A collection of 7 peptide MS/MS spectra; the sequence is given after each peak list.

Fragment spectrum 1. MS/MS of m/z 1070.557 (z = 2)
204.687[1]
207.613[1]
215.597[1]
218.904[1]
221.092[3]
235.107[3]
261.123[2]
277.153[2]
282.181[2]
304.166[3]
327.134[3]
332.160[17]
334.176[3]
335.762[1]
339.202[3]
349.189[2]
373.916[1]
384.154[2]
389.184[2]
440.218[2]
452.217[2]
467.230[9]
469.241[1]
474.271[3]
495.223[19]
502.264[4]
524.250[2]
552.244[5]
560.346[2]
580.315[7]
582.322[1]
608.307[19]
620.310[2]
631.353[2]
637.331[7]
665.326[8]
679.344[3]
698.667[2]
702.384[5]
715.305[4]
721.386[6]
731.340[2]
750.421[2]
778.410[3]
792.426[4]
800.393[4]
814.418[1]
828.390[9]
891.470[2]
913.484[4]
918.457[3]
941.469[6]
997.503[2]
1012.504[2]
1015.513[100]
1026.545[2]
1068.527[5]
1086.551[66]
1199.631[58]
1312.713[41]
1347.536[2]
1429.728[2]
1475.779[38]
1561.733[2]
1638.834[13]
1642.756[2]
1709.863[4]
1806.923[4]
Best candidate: YGLPAYYIIAPSEASANLAR
Conf.: 99%
Competing matches: none in contention
Elemental formula: C99H150N24O29 | Share of listed intensity explained: 84% | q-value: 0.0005 | Residues whose order the peaks leave open: Y1-G2, S12-E13, S15-R20
Annotated peaks: {"1015.513": "y10", "1086.551": "y11", "1199.631": "y12", "1312.713": "y13", "1475.779": "y14", "495.223": "internal PAYY", "608.307": "internal PAYYI", "332.160": "internal PAY", "1638.834": "y15", "828.390": "b7", "665.326": "b6", "637.331": "a6", "721.386": "internal PAYYII", "941.469": "b8", "702.384": "y7", "1068.527": "y11-H2O", "502.264": "b5", "800.393": "a7", "1806.923": "y17", "1709.863": "y16", "327.134": "internal YY", "221.092": "b2", "474.271": "a5", "235.107": "internal AY", "918.457": "y9", "339.202": "internal GLPA", "334.176": "b3", "440.218": "internal YYI", "282.181": "internal LPA", "631.353": "y6", "997.503": "y10-H2O", "277.153": "internal YI"}

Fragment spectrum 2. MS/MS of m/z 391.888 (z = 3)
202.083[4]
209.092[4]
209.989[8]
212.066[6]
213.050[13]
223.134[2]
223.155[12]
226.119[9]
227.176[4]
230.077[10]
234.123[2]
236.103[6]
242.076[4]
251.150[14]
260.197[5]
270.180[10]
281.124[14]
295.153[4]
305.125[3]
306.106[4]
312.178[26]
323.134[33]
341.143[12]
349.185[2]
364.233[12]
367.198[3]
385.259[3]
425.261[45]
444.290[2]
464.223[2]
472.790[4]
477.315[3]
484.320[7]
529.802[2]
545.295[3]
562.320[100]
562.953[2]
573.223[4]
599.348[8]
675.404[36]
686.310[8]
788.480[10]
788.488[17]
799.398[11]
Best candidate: DNGVLLHIHR
Conf.: 99%
Competing matches: none in contention
Elemental formula: C51H84N18O14 | Share of listed intensity explained: 65% | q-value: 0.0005 | Residues whose order the peaks leave open: D1-N2, G3-V4, H9-R10
Annotated peaks: {"562.320": "y4", "425.261": "y3", "675.404": "y5", "312.178": "y2", "788.488": "y6", "251.150": "internal LH", "213.050": "b2-NH3", "364.233": "internal LLH", "223.155": "internal LH-CO", "270.180": "internal GVL", "230.077": "b2", "212.066": "b2-H2O", "472.790": "y8++", "295.153": "y2-NH3", "202.083": "a2", "227.176": "internal LL", "545.295": "y4-NH3", "477.315": "internal LLHI"}

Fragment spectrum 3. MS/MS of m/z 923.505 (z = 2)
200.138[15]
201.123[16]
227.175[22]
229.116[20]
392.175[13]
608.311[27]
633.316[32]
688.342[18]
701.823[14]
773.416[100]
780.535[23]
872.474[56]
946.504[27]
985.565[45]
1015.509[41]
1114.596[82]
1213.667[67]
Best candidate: DLYAGLVELVPTTEVAR
Conf.: 90%
Competing matches: none in contention
Elemental formula: C83H136N20O27 | Share of listed intensity explained: 70% | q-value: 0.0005 | Residues whose order the peaks leave open: D1-L2, A4-L6, P11-R17
Annotated peaks: {"773.416": "y7", "1114.596": "y10", "1213.667": "y11", "872.474": "y8", "985.565": "y9", "633.316": "b6", "229.116": "b2", "201.123": "a2", "392.175": "b3"}

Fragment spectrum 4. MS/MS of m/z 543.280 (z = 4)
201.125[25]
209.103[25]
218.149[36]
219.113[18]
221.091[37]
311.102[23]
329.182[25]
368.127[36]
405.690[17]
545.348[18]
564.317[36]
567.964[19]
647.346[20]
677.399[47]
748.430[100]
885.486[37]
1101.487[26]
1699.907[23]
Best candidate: ALGYM[Oxidation]YDKDLVHALFAQAK
Conf.: 90%
Competing matches: none in contention
Elemental formula: C100H152N24O28S | Share of listed intensity explained: 74% | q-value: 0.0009 | Residues whose order the peaks leave open: A1-V11, F15-Q17, A18-K19
Annotated peaks: {"748.430": "y7", "677.399": "y6", "885.486": "y8", "221.091": "internal GY", "368.127": "internal GYM[Oxidation]", "218.149": "y2", "564.317": "y5", "209.103": "internal HA", "329.182": "y3-NH3", "201.125": "y2-NH3", "219.113": "internal FA"}

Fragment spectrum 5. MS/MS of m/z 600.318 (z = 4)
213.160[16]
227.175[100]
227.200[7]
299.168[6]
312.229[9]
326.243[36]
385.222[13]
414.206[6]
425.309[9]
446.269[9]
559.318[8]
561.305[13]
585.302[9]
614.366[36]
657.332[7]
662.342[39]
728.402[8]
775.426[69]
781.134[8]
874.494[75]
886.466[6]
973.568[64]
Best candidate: YKDHLVNLDAFPVGTNPTQIR
Conf.: 90%
Competing matches: none in contention
Elemental formula: C108H168N30O32 | Share of listed intensity explained: 13% | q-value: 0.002 | Residues whose order the peaks leave open: Y1-L5, V6-A10, F11-V13, G14-T15, P17-R21
Annotated peaks: {"614.366": "y5", "585.302": "b10++", "728.402": "y6", "657.332": "b5", "886.466": "y8", "299.168": "y5-NH3++"}

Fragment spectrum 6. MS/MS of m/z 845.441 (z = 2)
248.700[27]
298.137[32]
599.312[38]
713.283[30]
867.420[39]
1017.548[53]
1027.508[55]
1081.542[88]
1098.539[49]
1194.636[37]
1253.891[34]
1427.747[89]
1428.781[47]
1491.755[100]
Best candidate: TPPAEITLTETM[Oxidation]TLR
Conf.: 90%
Competing matches: none in contention
Elemental formula: C72H124N18O26S | Share of listed intensity explained: 41% | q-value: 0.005 | Residues whose order the peaks leave open: T1-P2, P3-E5, T7-L8, T9-R15
Annotated peaks: {"1491.755": "y13", "1081.542": "y9", "867.420": "y7", "1194.636": "y10", "298.137": "internal PAE"}

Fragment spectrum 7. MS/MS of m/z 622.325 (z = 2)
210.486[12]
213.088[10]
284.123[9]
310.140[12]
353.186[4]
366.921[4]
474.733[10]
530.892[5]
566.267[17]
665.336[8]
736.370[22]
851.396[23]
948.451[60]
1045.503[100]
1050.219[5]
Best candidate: VVPPDAVYNNR
Conf.: 99%
Competing matches: none in contention
Elemental formula: C55H86N16O17 | Share of listed intensity explained: 90% | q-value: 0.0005 | Residues whose order the peaks leave open: Y8-R11
Annotated peaks: {"1045.503": "y9", "948.451": "y8", "851.396": "y7", "736.370": "y6", "566.267": "y4", "310.140": "internal PPD", "474.733": "y8++", "213.088": "internal PD", "284.123": "internal PDA", "665.336": "y5"}

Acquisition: The study covers Synechococcus sp. and Picosynechococcus sp. PCC 7002. Proteins were subjected to digestion with trypsin. MS used: Q Exactive HF-X. Processing: isotope clusters collapsed and converted to charge 1; other peaks left as measured.